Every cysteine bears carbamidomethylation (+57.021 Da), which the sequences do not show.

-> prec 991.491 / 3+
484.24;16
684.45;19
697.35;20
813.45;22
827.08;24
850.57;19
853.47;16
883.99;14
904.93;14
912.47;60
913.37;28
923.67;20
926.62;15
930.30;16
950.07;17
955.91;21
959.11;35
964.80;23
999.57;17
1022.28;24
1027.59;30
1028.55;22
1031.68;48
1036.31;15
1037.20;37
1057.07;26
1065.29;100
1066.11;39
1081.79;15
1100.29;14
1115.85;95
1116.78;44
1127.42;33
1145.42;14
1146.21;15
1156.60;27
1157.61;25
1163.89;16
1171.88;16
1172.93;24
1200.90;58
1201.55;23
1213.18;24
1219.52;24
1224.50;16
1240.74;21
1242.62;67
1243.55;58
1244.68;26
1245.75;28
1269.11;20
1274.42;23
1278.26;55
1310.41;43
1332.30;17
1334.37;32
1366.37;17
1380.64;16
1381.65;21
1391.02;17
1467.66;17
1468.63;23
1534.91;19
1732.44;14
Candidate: KLLAM(ox)GITGPEGHALSHSEDVEAEATHR (99%)
Mods: oxidation on M5
Elemental formula: C125H202N38O44S
Theoretical neutral mass: 2971.4458 Da
Share of listed intensity explained: 38%
Cleavages seen: 16 of 27
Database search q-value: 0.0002
Source protein: Dihydropyrimidinase (DPYS, A0A8V0YK52)
Protein's organism: Gallus gallus
Residues the ladder does not order: K1-L2, L3-A4, G6-I7, P10-E11, G12-A14, H17-S18, A23-E24, A25-R28
Fragment ions:
1065.29	y20^2
1115.85	y21^2
912.47	y8
1200.90	y23^2
1127.42	b11
1027.59	y9
913.37	y8 13C
1156.60	y10
1274.42	y24^2
813.45	y7
1028.55	y9 13C
923.67	y17^2
697.35	b14^2
684.45	y6
1467.66	y13
1366.37	y26^2
1171.88	b23-H2O^2 or y22^2
1380.64	y12
484.24	y4
1036.31	y19^2
1145.42	b22^2

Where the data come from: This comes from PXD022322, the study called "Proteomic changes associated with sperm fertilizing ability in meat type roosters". Sampled organism(s): Gallus gallus. Cleavage enzyme: trypsin. Recorded on LTQ Orbitrap Velos. Fragment masses are of low resolution, good to about 0.5 m/z.